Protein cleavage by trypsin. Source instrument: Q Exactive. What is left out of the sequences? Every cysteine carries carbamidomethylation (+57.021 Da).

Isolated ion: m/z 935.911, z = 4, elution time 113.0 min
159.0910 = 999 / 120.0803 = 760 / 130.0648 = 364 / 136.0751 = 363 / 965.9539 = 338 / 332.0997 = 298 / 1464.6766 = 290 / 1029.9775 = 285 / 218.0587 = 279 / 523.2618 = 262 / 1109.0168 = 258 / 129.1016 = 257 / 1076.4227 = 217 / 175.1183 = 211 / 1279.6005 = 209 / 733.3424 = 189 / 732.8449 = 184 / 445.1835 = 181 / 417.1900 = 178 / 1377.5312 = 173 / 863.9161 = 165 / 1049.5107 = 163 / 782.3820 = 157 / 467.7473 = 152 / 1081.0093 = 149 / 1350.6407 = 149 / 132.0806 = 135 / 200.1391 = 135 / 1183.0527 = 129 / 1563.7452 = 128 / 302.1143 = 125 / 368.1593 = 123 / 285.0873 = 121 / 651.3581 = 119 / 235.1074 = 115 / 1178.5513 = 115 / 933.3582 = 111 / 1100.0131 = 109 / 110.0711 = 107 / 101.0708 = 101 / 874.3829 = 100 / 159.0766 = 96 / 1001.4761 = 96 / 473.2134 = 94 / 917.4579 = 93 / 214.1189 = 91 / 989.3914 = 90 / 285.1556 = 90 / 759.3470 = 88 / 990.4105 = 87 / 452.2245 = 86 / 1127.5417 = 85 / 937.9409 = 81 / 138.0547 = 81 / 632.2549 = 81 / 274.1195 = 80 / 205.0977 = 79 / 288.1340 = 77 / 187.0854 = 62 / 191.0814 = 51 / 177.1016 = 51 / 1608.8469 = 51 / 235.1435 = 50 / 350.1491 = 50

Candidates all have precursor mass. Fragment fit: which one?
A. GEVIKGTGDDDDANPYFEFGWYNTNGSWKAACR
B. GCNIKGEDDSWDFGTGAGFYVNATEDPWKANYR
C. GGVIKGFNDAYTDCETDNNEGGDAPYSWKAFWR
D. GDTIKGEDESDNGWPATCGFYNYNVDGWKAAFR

Option B, GCNIKGEDDSWDFGTGAGFYVNATEDPWKANYR.

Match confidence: 0.99
Peak labels: 175.1183 y_1 +R, 452.2245 y_3 +NY, 523.2618 y_4 +A, 651.3581 y_5 +K, 467.7473 y_7^2 +PW, 1049.5107 y_8 +D, 1178.5513 y_9 +E, 1279.6005 y_10 +T, 1350.6407 y_11 +A, 1464.6766 y_12 +N, 732.8449 y_12^2, 1563.7452 y_13 +V, 782.3820 y_13^2, 863.9161 y_14^2 +Y, 965.9539 y_16^2 +GF, 1001.4761 y_17^2 +A, 1029.9775 y_18^2 +G, 1109.0168 y_20^2 +GT, 218.0587 b_2 +GC, 332.0997 b_3 +N, 445.1835 b_4 +I, 759.3470 b_7 +KGE, 874.3829 b_8 +D, 989.3914 b_9 +D, 1076.4227 b_10 +S, 1377.5312 b_12 +WD, 917.4579 y_7-17, 1100.0131 y_20-18^2, 417.1900 a_4, 159.0766 GT internal, 177.1016 FG-28 internal, 200.1391 KA internal, 205.0977 FG internal, 214.1189 VN internal, 274.1195 SW internal, 285.1556 VNA internal, 302.1143 WD internal, 368.1593 GFY internal, 120.0803 immonium F, 136.0751 immonium Y, 159.0910 immonium W, 733.3424 y_12^2 iso1